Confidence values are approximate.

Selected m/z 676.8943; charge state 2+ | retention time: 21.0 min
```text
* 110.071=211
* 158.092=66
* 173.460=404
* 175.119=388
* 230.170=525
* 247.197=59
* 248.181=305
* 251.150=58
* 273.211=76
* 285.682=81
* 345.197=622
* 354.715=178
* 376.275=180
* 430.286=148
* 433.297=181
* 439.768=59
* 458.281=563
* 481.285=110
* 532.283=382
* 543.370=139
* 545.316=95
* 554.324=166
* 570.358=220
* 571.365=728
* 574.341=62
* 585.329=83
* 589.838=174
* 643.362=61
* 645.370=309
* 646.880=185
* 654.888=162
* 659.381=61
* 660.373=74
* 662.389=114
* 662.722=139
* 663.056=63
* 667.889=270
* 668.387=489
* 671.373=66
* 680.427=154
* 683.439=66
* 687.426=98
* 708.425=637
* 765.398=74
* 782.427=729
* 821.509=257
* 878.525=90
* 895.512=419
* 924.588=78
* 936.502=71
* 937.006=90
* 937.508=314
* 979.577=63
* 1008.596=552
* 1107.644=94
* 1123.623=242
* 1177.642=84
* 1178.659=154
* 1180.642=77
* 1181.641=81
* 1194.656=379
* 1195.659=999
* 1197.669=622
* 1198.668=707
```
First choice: (+229.16)-DLLHIGTQAR
Est. probability: 99%
Modifications: a TMT 6/10/11-plex tag on the N-terminus | Formula: C56[13C]4H102N17[15N]O17 | Precursor mass error: -2.5 ppm | Cleavages seen: 9 of 9 | Neutral mass: 1351.774 Da | Residues the ladder does not order: none
Peak annotations: 175.119 y1, 532.283 y5, 645.370 y6, 782.427 y7, 895.512 y8, 1008.596 y9, 345.197 b1, 458.281 b2, 571.365 b3, 708.425 b4, 821.509 b5, 878.525 b6, 439.768 b6^2+, 979.577 b7, 1107.644 b8, 554.324 b8^2+, 589.838 b9^2+, 158.092 y1-NH3, 765.398 y7-NH3, 481.285 b7-H2O^2+, 545.316 b8-H2O^2+, 430.286 a2, 543.370 a3, 680.427 a4, 667.889 prec-H2O^2+, 668.387 prec-NH3^2+, 251.150 int LH, 110.071 immonium H, 230.170 tag ion

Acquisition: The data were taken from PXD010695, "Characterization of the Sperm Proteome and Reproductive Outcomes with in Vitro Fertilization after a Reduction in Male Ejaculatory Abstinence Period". Biological source: Homo sapiens. Sample details: material: sperm from semen; clinical group: normal. The proteins underwent trypsin digestion. The peptide ions were fragmented by HCD; the mass spectrometer was Orbitrap Fusion.